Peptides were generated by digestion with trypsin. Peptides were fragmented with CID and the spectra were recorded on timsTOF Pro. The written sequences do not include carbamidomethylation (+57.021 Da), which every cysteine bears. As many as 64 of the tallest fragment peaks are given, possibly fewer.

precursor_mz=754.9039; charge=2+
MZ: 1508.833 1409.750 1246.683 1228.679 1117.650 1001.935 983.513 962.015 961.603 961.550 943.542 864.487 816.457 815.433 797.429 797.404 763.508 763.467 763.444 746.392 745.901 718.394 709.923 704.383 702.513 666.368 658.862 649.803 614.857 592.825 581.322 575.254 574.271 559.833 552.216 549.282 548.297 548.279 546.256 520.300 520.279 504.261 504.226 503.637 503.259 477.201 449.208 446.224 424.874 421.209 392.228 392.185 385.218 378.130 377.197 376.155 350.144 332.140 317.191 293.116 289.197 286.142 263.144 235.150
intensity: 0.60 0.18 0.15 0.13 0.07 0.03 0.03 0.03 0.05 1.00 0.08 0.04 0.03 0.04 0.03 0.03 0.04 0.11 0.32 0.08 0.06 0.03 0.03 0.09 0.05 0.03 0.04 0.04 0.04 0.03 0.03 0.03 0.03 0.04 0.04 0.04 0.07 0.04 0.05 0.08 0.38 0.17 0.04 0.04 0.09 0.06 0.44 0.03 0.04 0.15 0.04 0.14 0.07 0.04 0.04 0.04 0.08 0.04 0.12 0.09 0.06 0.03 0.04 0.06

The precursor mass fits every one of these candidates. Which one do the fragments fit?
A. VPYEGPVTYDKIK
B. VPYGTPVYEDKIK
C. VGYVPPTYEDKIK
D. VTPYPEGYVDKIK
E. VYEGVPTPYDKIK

Answer E: VYEGVPTPYDKIK.

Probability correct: 0.99
Explained peaks:
763.444 y6
864.487 y7
961.550 y8
1117.650 y10
1246.683 y11
1409.750 y12
263.144 b2
392.185 b3
449.208 b4
548.279 b5
943.542 y8-H2O
1228.679 y11-H2O
235.150 a2
520.279 a5
745.901 p-H2O++
746.392 p-NH3++
286.142 internal EGV
293.116 internal YE
376.155 internal PYD
477.201 internal TPYD